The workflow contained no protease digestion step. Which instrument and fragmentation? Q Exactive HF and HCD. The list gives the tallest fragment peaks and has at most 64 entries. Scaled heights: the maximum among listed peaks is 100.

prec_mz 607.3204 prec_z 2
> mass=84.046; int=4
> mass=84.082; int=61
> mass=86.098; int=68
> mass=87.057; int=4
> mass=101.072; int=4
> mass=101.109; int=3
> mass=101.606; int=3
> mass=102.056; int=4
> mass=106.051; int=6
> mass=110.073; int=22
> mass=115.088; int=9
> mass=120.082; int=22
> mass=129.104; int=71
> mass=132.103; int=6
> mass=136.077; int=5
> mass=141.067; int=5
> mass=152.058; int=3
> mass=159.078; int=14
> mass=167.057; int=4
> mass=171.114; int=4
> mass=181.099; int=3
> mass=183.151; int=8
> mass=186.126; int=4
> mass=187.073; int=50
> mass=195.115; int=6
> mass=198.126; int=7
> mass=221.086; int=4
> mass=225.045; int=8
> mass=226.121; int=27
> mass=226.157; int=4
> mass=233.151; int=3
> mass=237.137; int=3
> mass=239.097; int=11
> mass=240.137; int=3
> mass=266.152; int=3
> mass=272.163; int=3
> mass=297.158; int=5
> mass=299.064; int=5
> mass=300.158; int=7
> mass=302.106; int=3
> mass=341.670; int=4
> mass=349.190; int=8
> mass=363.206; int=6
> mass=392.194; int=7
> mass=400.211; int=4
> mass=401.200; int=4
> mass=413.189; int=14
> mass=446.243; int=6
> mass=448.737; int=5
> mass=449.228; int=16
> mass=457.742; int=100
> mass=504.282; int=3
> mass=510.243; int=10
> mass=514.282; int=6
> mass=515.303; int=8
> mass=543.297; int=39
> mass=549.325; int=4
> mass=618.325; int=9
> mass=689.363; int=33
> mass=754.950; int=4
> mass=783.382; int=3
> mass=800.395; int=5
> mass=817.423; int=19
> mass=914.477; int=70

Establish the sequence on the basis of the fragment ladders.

Precursor m/z 607.3204, charge 2+, neutral mass 1212.626 Da.

y series read C-terminus first; origin at water plus a proton (19.018):
y1 132.103: +113.085 = L/I
y2 233.151: +101.048 = T
y4 504.282: +271.131 = perhaps D + R (order unknown)
y5 618.325: +114.043 = N
y6 689.363: +71.038 = A
y7 817.423: +128.060 = Q
y8 914.477: +97.054 = P
MH+ - last y ion: 299.16 = perhaps L/I + W (order unknown)

b ladder, starting at 1.007 for a proton, read from the N-terminus:
b(n) 187.073: +186.066 = perhaps W, or A + D, or E + G (order unknown)
b(n) 300.158: +113.085 = L/I

That gives [186.066 Da]LPQAN[271.131 Da]TL; these steps do not settle the rest. Leu and Ile weigh the same, so both are written L.

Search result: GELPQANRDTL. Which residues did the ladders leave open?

186.066: GE, 186.064 by calculation
271.131: RD, 271.128 by calculation
Total: 1212.610 Da calculated, 1212.626 Da from the precursor.

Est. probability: 99%
Annotation:
457.742  y8(2+)
914.477  y8
86.098  imm L/I
187.073  b2
689.363  y6
226.121  int(PQ)
817.423  y7
449.228  y8-NH3(2+)
159.078  a2
618.325  y5
300.158  b3
198.126  int(PQ-CO)
132.103  y1
514.282  y9(2+)
448.737  y8-H2O(2+)
800.395  y7-NH3
297.158  int(PQA)
87.057  imm N
400.211  y7-H2O(2+)
101.072  imm Q
102.056  imm E
84.046  imm E-H2O
233.151  y2
504.282  y4
272.163  a3